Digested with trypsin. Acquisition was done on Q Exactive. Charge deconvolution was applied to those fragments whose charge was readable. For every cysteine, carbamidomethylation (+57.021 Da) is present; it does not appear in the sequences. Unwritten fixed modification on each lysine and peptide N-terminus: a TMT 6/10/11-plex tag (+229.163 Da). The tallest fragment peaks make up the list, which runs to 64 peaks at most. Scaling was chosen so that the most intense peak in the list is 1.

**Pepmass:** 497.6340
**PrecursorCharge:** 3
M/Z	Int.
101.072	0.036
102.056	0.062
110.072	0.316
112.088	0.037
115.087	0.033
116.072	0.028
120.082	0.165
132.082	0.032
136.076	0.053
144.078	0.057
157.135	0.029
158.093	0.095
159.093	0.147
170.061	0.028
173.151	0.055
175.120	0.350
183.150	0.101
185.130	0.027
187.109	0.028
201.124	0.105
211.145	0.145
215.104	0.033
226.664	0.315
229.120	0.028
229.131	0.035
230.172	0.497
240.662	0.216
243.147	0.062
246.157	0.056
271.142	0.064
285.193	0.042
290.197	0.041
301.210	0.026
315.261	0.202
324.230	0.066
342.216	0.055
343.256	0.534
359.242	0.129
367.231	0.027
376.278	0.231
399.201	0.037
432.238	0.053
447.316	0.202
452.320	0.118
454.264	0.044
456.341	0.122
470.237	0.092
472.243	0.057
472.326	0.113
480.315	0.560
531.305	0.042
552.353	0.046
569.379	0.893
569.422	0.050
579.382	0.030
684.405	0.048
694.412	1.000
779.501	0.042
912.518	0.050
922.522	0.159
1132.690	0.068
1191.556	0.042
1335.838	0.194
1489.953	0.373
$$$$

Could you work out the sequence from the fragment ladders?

The 3+ precursor at m/z 497.6340 corresponds to a neutral mass of 1489.880 Da.

Series: y; read from: C-terminus; start: water plus a proton (19.018):
y1 175.120: +156.102 = R
y2 246.157: +71.037 = A
y3 359.242: +113.085 = L/I
y4 472.326: +113.084 = L/I
y5 569.379: +97.053 = P
y6 684.405: +115.026 = D
y8 912.518: +228.113 = maybe D + L/I, or E + V, or M + P; order not shown
The last y ion falls 578.37 short of MH+, which corresponds to a stretch of undetermined residues

b fragments, read from the N-terminus, starting with one proton (1.007):
b1 343.256: +342.249 = L/I with the terminal +229.16
b2 480.315: +137.059 = H
b3 579.382: +99.067 = V
b4 694.412: +115.030 = D
b6 922.522: +228.110 = maybe D + L/I, or E + V, or M + P; order not shown

Across the two ladders, b 694.412 to the complement of y 684.405: 113.08 = L/I

The match is LHVDIDPLLAR (calculated mass 1489.882 Da). Caveat: nothing in these steps tells L from I.

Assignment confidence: 0.99
Marked peaks: 175.120 (y1+); 246.157 (y2+); 359.242 (y3+); 472.326 (y4+); 569.379 (y5+); 285.193 (y5++); 684.405 (y6+); 912.518 (y8+); 343.256 (b1+); 480.315 (b2+); 240.662 (b2++); 579.382 (b3+); 290.197 (b3++); 694.412 (b4+); 922.522 (b6+); 158.093 (y1-NH3+); 229.131 (y2-NH3+); 342.216 (y3-NH3+); 552.353 (y5-NH3+); 315.261 (a1+); 452.320 (a2+); 157.135 (int(LA-CO)); 183.150 (int(PL-CO)); 185.130 (int(LA)); 187.109 (int(VD-CO)); 201.124 (int(DI-CO)); 211.145 (int(PL)); 215.104 (int(VD)); 229.120 (int(DI)); 324.230 (int(PLL)); 110.072 (imm(H)); 112.088 (imm(R-NH3)); 230.172 (whole tag)